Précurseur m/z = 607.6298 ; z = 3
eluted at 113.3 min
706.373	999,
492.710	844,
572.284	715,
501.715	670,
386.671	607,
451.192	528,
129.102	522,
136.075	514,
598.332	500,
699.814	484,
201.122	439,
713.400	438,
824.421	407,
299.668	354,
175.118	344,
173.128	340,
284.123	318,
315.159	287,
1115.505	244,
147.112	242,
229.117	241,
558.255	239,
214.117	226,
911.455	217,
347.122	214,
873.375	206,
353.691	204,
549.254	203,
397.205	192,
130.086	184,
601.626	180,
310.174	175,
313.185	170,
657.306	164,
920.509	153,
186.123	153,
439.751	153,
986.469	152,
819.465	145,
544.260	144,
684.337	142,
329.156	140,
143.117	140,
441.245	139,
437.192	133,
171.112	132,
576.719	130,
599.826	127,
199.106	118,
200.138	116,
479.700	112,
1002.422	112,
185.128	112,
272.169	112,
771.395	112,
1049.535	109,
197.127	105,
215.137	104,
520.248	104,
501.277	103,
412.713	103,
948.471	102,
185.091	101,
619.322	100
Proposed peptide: AREYHDETLPADIYK (0.99)
Modified residues: none; Chemical formula: C81H121N21O27; Precursor mass error: -3.6 ppm; Matched intensity: 55%; Bond coverage: 9 of 14; Neutral mass: 1819.868 Da; Order taken from the database: A1-Y4, P10-D12
Interpreted peaks:
706.373  y(6)
492.710  b(8)-H2O++
501.715  b(8)++
386.671  b(6)++
451.192  b(7)++
129.102  y(1)-H2O
136.075  imm. Y
699.814  b(12)++
201.122  int(DI-CO)
284.123  int(PAD)
1115.505  b(9)
147.112  y(1)
229.117  int(DI)
558.255  b(9)++
353.691  y(6)++
549.254  b(9)-H2O++
397.205  int(LPAD)
130.086  y(1)-NH3
601.626  p-H2O+++
310.174  y(2)
657.306  b(5)
920.509  y(8)
329.156  b(5)++
1002.422  b(8)
197.127  int(TL-H2O)
215.137  int(TL)
520.248  b(4)

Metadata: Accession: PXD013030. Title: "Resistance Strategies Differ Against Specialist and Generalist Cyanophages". Protease: trypsin. Instrument and fragmentation method: Q Exactive, HCD.